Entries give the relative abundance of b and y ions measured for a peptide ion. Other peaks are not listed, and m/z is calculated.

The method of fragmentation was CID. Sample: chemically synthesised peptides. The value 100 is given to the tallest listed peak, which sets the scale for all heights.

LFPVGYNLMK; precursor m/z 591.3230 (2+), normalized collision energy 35
261.16	5	b2
278.15	1	y2
358.21	1	b3
363.19	1	y6^2
391.24	1	y3
457.28	1	b4
461.25	100	y8^2
505.28	1	y4
514.30	1	b5
534.78	1	y9^2
668.34	1	y5
677.37	1	b6
725.37	4	y6
791.41	1	b7
824.43	1	y7
904.49	1	b8
921.49	28	y8
1035.53	1	b9
1068.55	1	y9

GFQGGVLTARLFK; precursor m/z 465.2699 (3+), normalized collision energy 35
147.11	1	y1
147.59	1	y2^2
204.14	1	y3^2
205.10	10	b2
282.19	1	y4^2
294.18	1	y2
317.71	1	y5^2
333.16	5	b3
368.23	1	y6^2
390.18	1	b4
407.27	1	y3
424.77	1	y7^2
447.20	1	b5
474.31	1	y8^2
494.27	1	b10^2
502.82	5	y9^2
531.33	37	y10^2
546.27	1	b6
550.81	1	b11^2
595.36	100	y11^2
624.35	1	b12^2
634.40	1	y5
659.35	1	b7
735.45	1	y6
760.40	1	b8
831.44	1	b9
848.54	1	y7
987.54	1	b10
1004.63	1	y9
1061.65	1	y10

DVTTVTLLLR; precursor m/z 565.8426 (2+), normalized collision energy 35
175.12	23	y1
215.10	13	b2
288.20	46	y2
308.21	1	y5^2
316.15	19	b3
357.75	5	y6^2
401.29	47	y3
417.20	16	b4
458.79	33	y8^2
508.33	7	y9^2
514.37	40	y4
516.27	57	b5
615.42	100	y5
617.31	22	b6
714.49	36	y6
730.40	19	b7
815.53	33	y7
843.48	30	b8
916.58	48	y8
956.57	27	b9

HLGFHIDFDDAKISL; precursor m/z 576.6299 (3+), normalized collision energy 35
219.13	21	y2
228.12	2	b4^2
251.15	28	b2
266.18	1	y5^2
296.65	46	b5^2
308.17	2	b3
332.22	12	y3
353.20	23	b6^2
381.21	1	y7^2
410.71	100	b7^2
454.74	4	y8^2
455.24	36	b4
460.31	13	y4
484.24	34	b8^2
531.35	36	y5
541.76	41	b9^2
592.30	65	b5
599.27	86	b10^2
634.79	64	b11^2
637.32	7	y11^2
646.38	21	y6
698.84	73	b12^2
705.38	10	b6
710.86	4	y12^2
739.37	39	y13^2
755.38	53	b13^2
761.40	22	y7
795.91	20	y14^2
798.89	43	b14^2
820.41	7	b7
908.47	34	y8
967.48	2	b8
1023.50	45	y9
1082.51	2	b9
1136.58	7	y10
1197.53	3	b10
1268.57	10	b11

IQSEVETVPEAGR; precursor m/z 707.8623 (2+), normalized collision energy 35
232.14	1	y2
242.15	5	b2
303.18	2	y3
314.67	1	y6^2
329.18	1	b3
432.22	1	y4
458.22	2	b4
479.25	1	y9^2
529.27	100	y5
543.77	1	y10^2
557.29	5	b5
587.29	1	y11^2
628.34	13	y6
651.32	2	y12^2
686.34	6	b6
729.39	17	y7
787.38	4	b7
858.43	26	y8
886.45	32	b8
957.50	14	y9
983.50	1	b9
1086.54	3	y10
1112.55	1	b10
1173.57	24	y11
1183.58	1	b11
1240.61	1	b12